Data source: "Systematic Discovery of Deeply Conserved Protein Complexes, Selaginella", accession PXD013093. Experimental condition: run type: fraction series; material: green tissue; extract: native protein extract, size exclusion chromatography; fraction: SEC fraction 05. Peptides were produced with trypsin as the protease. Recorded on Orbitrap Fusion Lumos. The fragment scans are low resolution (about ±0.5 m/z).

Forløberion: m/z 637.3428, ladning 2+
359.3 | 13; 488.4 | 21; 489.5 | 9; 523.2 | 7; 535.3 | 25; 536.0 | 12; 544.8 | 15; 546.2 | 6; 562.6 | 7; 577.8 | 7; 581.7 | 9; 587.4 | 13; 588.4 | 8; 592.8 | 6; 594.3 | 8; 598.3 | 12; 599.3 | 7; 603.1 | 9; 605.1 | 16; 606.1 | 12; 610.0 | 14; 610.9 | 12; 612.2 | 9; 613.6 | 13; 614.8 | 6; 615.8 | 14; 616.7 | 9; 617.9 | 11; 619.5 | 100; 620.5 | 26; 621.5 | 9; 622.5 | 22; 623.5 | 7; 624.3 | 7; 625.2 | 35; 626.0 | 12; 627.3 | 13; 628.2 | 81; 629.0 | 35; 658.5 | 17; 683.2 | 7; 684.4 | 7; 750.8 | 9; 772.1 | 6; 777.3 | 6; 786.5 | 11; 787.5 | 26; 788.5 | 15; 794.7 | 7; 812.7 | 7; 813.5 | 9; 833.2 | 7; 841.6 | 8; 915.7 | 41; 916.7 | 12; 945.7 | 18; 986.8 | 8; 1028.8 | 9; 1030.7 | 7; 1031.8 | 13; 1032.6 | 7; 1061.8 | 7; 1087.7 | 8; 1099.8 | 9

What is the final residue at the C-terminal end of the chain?
Arginine [R].

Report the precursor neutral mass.
First m/z − 1.00728, then × 2: 1272.671 Da.

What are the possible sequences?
{"VSTAQEAVELAR": 0.99}

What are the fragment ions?
ion	m/z
b4 or y3	359.3
y4	488.4
y4 13C	489.5
y5	587.4
prec-H2O 2+	628.2
y6	658.5
b8	786.5
y7	787.5
y7 13C	788.5
y8	915.7
y8 13C	916.7
y9	986.8
b10	1028.8
y10	1087.7

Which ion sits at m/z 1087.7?
m/z 1087.7: y10, the last 10 residues (TAQEAVELAR), charge 1+.

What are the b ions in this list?
b8 and b10.